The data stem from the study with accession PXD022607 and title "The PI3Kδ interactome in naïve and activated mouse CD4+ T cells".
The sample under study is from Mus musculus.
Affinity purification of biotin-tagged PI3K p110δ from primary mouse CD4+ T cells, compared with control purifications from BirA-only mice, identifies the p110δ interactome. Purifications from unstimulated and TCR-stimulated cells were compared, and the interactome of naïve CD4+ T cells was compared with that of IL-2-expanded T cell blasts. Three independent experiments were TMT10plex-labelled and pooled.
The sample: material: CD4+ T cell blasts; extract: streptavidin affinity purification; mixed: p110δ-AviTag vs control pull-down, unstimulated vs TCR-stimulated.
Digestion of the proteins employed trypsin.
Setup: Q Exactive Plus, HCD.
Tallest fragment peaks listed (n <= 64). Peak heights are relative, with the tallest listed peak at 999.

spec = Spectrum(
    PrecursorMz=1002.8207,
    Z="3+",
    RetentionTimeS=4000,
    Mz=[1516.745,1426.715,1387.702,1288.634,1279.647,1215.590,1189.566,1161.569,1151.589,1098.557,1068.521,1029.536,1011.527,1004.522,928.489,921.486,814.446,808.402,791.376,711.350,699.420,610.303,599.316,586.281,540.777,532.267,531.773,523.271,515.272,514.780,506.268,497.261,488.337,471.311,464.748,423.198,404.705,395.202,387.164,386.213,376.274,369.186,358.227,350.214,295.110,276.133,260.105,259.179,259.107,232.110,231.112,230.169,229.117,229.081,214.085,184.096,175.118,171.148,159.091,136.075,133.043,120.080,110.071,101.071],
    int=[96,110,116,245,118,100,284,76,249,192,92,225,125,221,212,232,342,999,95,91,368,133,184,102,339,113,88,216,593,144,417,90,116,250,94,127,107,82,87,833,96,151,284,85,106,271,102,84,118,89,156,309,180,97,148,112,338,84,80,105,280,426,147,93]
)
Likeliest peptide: (+229.16)-QLK(+100.02)DNTC(+57.02)VVEFQFM(+15.99)LPTSHPNR (confidence 90%)
Modifications: a TMT 6/10/11-plex tag on the N-terminus, succinylation on K3, carbamidomethylation on C7 and oxidation on M14 | Chemical formula: C128[13C]4H205N34[15N]O41S2 | Precursor error: -5.8 ppm | Bonds covered: 19 of 21 | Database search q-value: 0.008 | Protein: Acetyl-CoA carboxylase 1 (Acaca, Q5SWU9) | Protein's organism: Mus musculus | Neutral mass: 3005.440 Da | Order not shown by the fragments: F11-Q12, P20-N21
Peak labels: 101.07 = imm. Q, 110.07 = imm. H, 120.08 = imm. F, 133.04 = imm. C(cam), 175.12 = y1, 229.12 = int VE, 230.17 = intact tag, 232.11 = int C(+57.02)V-CO, 260.11 = int C(+57.02)V, 276.13 = int FQ, 295.11 = int FM(+15.99), 350.21 = b3(2+), 358.23 = b1, 369.19 = y3-NH3, 386.21 = y3, 404.71 = y7(2+), 423.20 = int FQF, 464.75 = b5(2+), 471.31 = b2, 506.27 = b6-H2O(2+), 515.27 = b6(2+), 523.27 = y4, 586.28 = b7-H2O(2+), 610.30 = y5, 699.42 = b3, 711.35 = y6, 791.38 = y7-NH3, 808.40 = y7, 814.45 = b4, 921.49 = y8, 928.49 = b5, 1004.52 = y9-CH4SO, 1011.53 = b6-H2O, 1029.54 = b6, 1068.52 = y9, 1151.59 = y10-CH4SO, 1161.57 = a7, 1189.57 = b7, 1215.59 = y10, 1279.65 = y11-CH4SO, 1288.63 = b8, 1387.70 = b9, 1426.72 = y12-CH4SO, 1516.75 = b10